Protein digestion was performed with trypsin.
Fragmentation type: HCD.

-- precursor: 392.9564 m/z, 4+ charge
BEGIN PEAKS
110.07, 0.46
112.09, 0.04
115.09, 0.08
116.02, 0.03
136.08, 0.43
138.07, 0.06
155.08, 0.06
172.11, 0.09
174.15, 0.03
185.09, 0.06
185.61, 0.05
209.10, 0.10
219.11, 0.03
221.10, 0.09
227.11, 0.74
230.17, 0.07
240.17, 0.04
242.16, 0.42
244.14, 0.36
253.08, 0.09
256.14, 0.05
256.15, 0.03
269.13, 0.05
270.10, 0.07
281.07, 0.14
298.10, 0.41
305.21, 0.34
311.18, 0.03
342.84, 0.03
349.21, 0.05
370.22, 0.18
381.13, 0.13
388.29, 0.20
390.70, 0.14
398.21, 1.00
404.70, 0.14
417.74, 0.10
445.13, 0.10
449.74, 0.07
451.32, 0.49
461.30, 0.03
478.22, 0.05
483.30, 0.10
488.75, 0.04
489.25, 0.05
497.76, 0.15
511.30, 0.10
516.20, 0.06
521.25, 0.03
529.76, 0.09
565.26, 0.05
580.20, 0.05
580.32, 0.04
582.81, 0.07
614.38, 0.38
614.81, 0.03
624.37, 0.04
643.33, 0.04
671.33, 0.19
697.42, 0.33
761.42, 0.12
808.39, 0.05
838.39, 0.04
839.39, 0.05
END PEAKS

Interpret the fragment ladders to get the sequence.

The neutral mass calculated from the precursor m/z 392.9564 and charge 4+ is 1567.796 Da.

y ladder as read from the C-terminus, with water plus a proton (19.018) as the base:
y1 451.32: +432.30 = K(+304.21)
y2 614.38: +163.06 = Y
y3 761.42: +147.04 = M(+15.99)
Mass difference, last y ion to MH+: 807.38 = a stretch of undetermined residues

b ions, from the N-terminus, starting at a proton (1.007):
b2 244.14: +243.13 = maybe R + S; order not shown
b4 398.21: +154.07 = maybe G + P; order not shown
b5 511.30: +113.09 = L/I
b6 671.33: +160.03 = C(+57.02)
b7 808.39: +137.06 = H
(MH+ - H2O) less the final b ion: 742.40 = a stretch of undetermined residues

These singly charged ions give only part of the sequence: [gap 243.13][gap 154.07]LC[+57.0215]HM[+15.9949]YK[+304.2071]. L stands for leucine or isoleucine, which have the same mass.

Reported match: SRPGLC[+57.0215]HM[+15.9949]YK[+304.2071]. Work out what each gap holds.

Gap 243.13 -> SR (243.133)
Gap 154.07 -> PG (154.074)
The whole peptide comes to 1567.792 Da, against 1567.796 measured.

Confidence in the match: secure, 99%
Peaks accounted for: {"451.32": "y1", "614.38": "y2", "761.42": "y3", "449.74": "y4²⁺", "529.76": "y5²⁺", "614.81": "y7²⁺", "244.14": "b2", "398.21": "b4", "511.30": "b5", "256.15": "b5²⁺", "671.33": "b6", "808.39": "b7", "404.70": "b7²⁺", "478.22": "b8²⁺", "697.42": "y3-CH4SO", "417.74": "y4-CH4SO²⁺", "497.76": "y5-CH4SO²⁺", "521.25": "y5-NH3²⁺", "582.81": "y7-CH4SO²⁺", "227.11": "b2-NH3", "370.22": "a4", "483.30": "a5", "643.33": "a6", "155.08": "internal PG", "270.10": "internal C[+57.0215]H-CO", "298.10": "internal C[+57.0215]H", "311.18": "internal RPG", "445.13": "internal C[+57.0215]HM[+15.9949]", "565.26": "internal PGLC[+57.0215]H", "110.07": "imm. H", "112.09": "imm. R-NH3", "136.08": "imm. Y", "305.21": "whole tag"}